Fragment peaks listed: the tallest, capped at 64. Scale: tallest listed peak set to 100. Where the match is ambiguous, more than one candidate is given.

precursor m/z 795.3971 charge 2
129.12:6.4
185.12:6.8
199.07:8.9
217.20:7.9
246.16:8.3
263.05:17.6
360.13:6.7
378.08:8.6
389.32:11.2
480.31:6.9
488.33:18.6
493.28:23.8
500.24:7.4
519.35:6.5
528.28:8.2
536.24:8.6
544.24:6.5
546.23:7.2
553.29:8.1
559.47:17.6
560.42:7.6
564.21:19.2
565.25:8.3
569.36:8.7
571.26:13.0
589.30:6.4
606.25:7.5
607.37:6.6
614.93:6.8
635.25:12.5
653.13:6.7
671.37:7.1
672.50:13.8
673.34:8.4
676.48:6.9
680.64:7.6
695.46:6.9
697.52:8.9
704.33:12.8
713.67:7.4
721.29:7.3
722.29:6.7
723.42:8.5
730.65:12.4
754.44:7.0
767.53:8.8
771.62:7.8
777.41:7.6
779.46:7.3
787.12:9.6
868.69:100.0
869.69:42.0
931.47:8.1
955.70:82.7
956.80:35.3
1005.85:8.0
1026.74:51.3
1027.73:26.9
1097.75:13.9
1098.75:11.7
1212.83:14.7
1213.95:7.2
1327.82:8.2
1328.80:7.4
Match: M[Oxidation]DDDAASPVLAVITR
Assignment confidence: very high
Elemental formula: C66H112N18O25S
Calculated mass: 1588.7767 Da
Mass error: +1.9 ppm
Cleavages seen: 11 of 14
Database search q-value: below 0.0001
Protein: Transmembrane protein (TGME49_229680, A0A125YY99)
Location: 1-15
Fragment annotation: 246.16 = b2-NH3, 263.05 = b2, 360.13 = b3-H2O, 378.08 = b3, 389.32 = y3, 488.33 = y4, 493.28 = b4, 536.24 = a5, 546.23 = b5-H2O, 559.47 = y5, 560.42 = y5 iso1, 564.21 = b5, 565.25 = b5 iso1, 635.25 = b6, 672.50 = y6, 704.33 = b7-H2O, 771.62 = y7, 868.69 = y8, 869.69 = y8 iso1, 955.70 = y9, 956.80 = y9 iso1, 1026.74 = y10, 1027.73 = y10 iso1, 1097.75 = y11, 1098.75 = y11 iso1, 1212.83 = y12, 1213.95 = y12 iso1, 1327.82 = y13, 1328.80 = y13 iso1

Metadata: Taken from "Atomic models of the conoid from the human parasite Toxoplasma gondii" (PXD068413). The sample was sourced from Toxoplasma gondii. The proteins underwent trypsin digestion. Measured on Orbitrap Eclipse. Fragment m/z values are accurate only to about 0.5.